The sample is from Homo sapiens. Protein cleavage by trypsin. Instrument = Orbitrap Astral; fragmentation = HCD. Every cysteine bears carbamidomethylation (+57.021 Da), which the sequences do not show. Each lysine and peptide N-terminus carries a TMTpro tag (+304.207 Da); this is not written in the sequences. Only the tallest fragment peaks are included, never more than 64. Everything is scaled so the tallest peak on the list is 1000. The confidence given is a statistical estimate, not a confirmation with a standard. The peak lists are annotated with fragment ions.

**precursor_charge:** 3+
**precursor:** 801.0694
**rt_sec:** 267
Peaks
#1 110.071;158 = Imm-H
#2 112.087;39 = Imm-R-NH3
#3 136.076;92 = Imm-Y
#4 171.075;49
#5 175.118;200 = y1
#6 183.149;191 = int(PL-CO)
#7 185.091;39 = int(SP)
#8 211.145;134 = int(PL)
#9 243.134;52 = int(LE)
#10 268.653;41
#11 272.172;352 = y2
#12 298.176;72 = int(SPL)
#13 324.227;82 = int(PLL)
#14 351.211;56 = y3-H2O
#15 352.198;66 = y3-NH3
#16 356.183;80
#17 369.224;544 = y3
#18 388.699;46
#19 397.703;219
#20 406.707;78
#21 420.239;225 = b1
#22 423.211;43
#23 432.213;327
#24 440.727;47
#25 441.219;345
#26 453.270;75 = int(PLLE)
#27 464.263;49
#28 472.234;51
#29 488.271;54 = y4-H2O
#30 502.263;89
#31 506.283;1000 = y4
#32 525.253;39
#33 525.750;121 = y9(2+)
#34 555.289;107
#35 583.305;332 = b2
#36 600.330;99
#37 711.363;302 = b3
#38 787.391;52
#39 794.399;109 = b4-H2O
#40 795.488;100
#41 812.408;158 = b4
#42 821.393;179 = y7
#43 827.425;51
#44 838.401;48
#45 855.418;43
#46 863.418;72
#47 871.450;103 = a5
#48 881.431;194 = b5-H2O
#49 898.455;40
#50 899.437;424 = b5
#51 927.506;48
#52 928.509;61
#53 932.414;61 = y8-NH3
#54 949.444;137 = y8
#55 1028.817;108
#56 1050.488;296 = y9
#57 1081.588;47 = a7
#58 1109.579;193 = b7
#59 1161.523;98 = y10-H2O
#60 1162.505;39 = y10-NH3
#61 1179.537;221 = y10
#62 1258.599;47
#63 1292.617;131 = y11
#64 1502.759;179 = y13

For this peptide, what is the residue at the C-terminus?
Arginine (R).

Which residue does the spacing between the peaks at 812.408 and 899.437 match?
The residue matching the gap of 87.029 is serine (S), residue mass 87.032.

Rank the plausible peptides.
DYQTSPLLETQAEDHPPR
Match confidence: 0.99
Other candidates: none in contention